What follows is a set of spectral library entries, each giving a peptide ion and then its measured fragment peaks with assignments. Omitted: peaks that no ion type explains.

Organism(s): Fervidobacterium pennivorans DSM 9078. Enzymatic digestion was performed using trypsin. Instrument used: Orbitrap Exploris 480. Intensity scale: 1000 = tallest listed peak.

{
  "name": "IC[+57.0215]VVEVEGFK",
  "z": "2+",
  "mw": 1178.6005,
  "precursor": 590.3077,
  "ions": [[120.081, 335, "immonium F"], [129.102, 358, "y(1)-H2O"], [133.043, 124, "immonium C(cam)"], [147.113, 254, "y(1)"], [246.127, 223, "a(2)"], [274.122, 741, "b(2)"], [328.186, 153, "internal VVE"], [351.202, 323, "y(3)"], [373.188, 128, "b(3)"], [480.245, 262, "y(4)"], [579.315, 262, "y(5)"], [708.356, 353, "y(6)"], [807.424, 908, "y(7)"], [906.491, 1000, "y(8)"], [1066.524, 473, "y(9)"]]
}
Est. probability: 99%

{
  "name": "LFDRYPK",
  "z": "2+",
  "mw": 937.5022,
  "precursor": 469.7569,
  "ions": [[120.080, 1000, "immonium F"], [129.102, 916, "y(1)-H2O"], [130.086, 47, "y(1)-NH3"], [136.075, 260, "immonium Y"], [147.112, 84, "y(1)"], [226.155, 32, "y(2)-H2O"], [233.164, 63, "a(2)"], [244.164, 87, "y(2)"], [413.216, 46, "y(6)++"], [532.285, 47, "b(4)"], [563.326, 40, "y(4)"], [661.330, 26, "y(5)-NH3"], [678.354, 137, "y(5)"], [792.396, 29, "b(6)"], [825.423, 207, "y(6)"]]
}
Est. probability: 99%

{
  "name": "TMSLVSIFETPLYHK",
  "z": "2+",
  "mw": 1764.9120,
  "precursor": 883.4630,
  "ions": [[120.081, 354, "immonium F"], [129.102, 311, "y(1)-H2O"], [136.076, 135, "immonium Y"], [147.113, 130, "y(1)"], [173.128, 185, "internal SL-CO"], [201.124, 317, "internal SL"], [205.100, 461, "a(2)"], [233.096, 518, "b(2)"], [266.161, 142, "y(2)-H2O"], [282.180, 87, "internal SLV-H2O"], [284.171, 376, "y(2)"], [300.191, 99, "internal SLV"], [302.117, 626, "b(3)-H2O"], [320.127, 536, "b(3)"], [405.218, 95, "a(4)"], [415.201, 501, "b(4)-H2O"], [433.211, 193, "b(4)"], [447.235, 205, "y(3)"], [601.302, 94, "b(6)-H2O"], [657.372, 613, "y(5)"], [758.421, 276, "y(6)"], [887.466, 214, "y(7)"], [1034.532, 702, "y(8)"], [1147.622, 260, "y(9)"], [1216.635, 96, "y(10)-H2O"], [1217.621, 126, "y(10)-NH3"], [1234.646, 1000, "y(10)"], [1333.716, 335, "y(11)"], [1533.825, 119, "y(13)"]]
}
Est. probability: 99%

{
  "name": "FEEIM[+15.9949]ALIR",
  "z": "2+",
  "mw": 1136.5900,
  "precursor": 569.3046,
  "ions": [[120.081, 1000, "immonium F"], [175.119, 231, "y(1)"], [249.124, 163, "a(2)"], [277.119, 101, "b(2)"], [472.325, 39, "y(4)"], [555.364, 45, "y(5)-CH4SO"], [619.364, 48, "y(5)"], [668.452, 47, "y(6)-CH4SO"], [797.493, 143, "y(7)-CH4SO"], [861.488, 79, "y(7)"], [926.537, 41, "y(8)-CH4SO"], [990.527, 32, "y(8)"]]
}
Est. probability: 98%